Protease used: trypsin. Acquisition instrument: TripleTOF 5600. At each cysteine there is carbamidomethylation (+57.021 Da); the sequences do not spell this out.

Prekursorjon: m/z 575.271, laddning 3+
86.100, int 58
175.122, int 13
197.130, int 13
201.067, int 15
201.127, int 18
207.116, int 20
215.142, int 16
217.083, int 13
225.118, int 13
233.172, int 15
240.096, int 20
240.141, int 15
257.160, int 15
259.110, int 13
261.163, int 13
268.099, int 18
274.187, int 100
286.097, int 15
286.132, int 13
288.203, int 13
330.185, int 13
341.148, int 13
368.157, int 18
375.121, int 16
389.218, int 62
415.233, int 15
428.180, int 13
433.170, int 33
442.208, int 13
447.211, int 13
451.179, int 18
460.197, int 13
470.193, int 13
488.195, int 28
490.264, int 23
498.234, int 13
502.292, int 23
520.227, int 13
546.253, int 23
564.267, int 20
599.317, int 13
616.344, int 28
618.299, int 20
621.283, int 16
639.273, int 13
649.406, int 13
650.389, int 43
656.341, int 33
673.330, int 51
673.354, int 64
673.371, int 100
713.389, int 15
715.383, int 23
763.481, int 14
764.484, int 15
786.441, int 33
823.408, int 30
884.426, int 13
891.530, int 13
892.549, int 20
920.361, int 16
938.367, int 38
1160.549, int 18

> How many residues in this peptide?
Length: 16 residues.

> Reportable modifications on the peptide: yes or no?
None.

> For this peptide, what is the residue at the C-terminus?
Arginine [R].

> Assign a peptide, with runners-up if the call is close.
DTSFLGSDDIGNIDVR [99%]

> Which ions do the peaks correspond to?
175.122 [y1], 274.187 [y2], 389.218 [y3], 502.292 [y4], 616.344 [y5], 673.371 [y6], 786.441 [y7], 1160.549 [y11], 217.083 [b2], 451.179 [b4], 564.267 [b5], 621.283 [b6], 938.367 [b9], 257.160 [y2-NH3], 599.317 [y5-NH3], 656.341 [y6-NH3], 433.170 [b4-H2O], 546.253 [b5-H2O], 920.361 [b9-H2O]

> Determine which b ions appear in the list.
b2, b4, b5, b6 and b9.

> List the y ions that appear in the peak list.
y1, y2, y3, y4, y5, y6, y7 and y11.